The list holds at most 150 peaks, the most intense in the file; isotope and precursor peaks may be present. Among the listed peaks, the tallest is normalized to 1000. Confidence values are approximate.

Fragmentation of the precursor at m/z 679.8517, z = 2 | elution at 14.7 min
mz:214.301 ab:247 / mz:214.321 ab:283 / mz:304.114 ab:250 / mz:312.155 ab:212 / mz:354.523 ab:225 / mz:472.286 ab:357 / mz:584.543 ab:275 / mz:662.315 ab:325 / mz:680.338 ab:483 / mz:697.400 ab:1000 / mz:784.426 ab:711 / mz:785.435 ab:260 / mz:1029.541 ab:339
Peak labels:
- internal SES, 304.114
- b3-H2O, 312.155
- y3, 472.286
- y5, 697.400
- y6, 784.426
- y6 isotope, 785.435
- y9, 1029.541
Assignment: LSESSASPQPK[Lactyl]R [40%]
Precursor neutral mass: 1357.689 Da

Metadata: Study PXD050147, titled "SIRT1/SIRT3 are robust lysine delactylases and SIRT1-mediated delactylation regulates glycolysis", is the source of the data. This sample is of Homo sapiens origin. The sample: strain: HepG2; material: cells; health: hepatoblastoma; genotype: SIRT1 knockout; extract: lysine lactylation peptide enrichment (pan anti-Kla). Digestion enzyme: trypsin. MS2 spectra: HCD, acquired on Q Exactive HF.